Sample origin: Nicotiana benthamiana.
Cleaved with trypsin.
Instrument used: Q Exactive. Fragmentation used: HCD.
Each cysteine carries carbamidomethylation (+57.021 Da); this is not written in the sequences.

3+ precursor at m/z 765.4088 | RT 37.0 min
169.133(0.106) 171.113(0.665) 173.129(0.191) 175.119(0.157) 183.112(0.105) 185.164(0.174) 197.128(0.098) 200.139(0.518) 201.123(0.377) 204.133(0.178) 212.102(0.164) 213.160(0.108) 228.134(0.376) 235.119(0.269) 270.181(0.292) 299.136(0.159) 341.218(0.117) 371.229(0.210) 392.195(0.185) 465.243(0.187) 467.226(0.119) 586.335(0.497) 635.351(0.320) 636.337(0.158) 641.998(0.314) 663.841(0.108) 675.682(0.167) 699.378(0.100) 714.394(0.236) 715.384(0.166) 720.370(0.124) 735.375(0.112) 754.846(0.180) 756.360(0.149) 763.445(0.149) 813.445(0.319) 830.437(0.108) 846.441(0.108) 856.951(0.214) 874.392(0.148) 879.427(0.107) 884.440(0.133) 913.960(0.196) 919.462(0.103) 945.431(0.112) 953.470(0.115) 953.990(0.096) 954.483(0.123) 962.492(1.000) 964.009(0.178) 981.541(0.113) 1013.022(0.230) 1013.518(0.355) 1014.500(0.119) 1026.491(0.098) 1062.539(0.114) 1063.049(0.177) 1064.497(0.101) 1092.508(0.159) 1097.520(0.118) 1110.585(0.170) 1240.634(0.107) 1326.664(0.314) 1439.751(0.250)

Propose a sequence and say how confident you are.
AVVTPNSSVLSEEAFKGIGGFGK 0.99

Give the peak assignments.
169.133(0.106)[none] 171.113(0.665)[b2] 173.129(0.191)[VT-CO internal] 175.119(0.157)[none] 183.112(0.105)[VT-H2O internal] 185.164(0.174)[VL-CO internal] 197.128(0.098)[none] 200.139(0.518)[none] 201.123(0.377)[VT internal] 204.133(0.178)[y2] 212.102(0.164)[PN internal] 213.160(0.108)[VL internal] 228.134(0.376)[GIG internal] 235.119(0.269)[none] 270.181(0.292)[b3] 299.136(0.159)[PNS internal] 341.218(0.117)[none] 371.229(0.210)[b4] 392.195(0.185)[none] 465.243(0.187)[y5] 467.226(0.119)[none] 586.335(0.497)[none] 635.351(0.320)[y7] 636.337(0.158)[none] 641.998(0.314)[none] 663.841(0.108)[y13++] 675.682(0.167)[y20+++] 699.378(0.100)[none] 714.394(0.236)[none] 715.384(0.166)[none] 720.370(0.124)[y14++] 735.375(0.112)[none] 754.846(0.180)[none] 756.360(0.149)[none] 763.445(0.149)[y8] 813.445(0.319)[y16++] 830.437(0.108)[b16++] 846.441(0.108)[none] 856.951(0.214)[y17++] 874.392(0.148)[none] 879.427(0.107)[none] 884.440(0.133)[none] 913.960(0.196)[y18++] 919.462(0.103)[none] 945.431(0.112)[none] 953.470(0.115)[y19-H2O++] 953.990(0.096)[y19-NH3++] 954.483(0.123)[none] 962.492(1.000)[y19++] 964.009(0.178)[b20-NH3++] 981.541(0.113)[y10] 1013.022(0.230)[y20++] 1013.518(0.355)[y20++ 13C] 1014.500(0.119)[none] 1026.491(0.098)[none] 1062.539(0.114)[y21++] 1063.049(0.177)[y21++ 13C] 1064.497(0.101)[none] 1092.508(0.159)[none] 1097.520(0.118)[none] 1110.585(0.170)[y11] 1240.634(0.107)[none] 1326.664(0.314)[y13] 1439.751(0.250)[y14]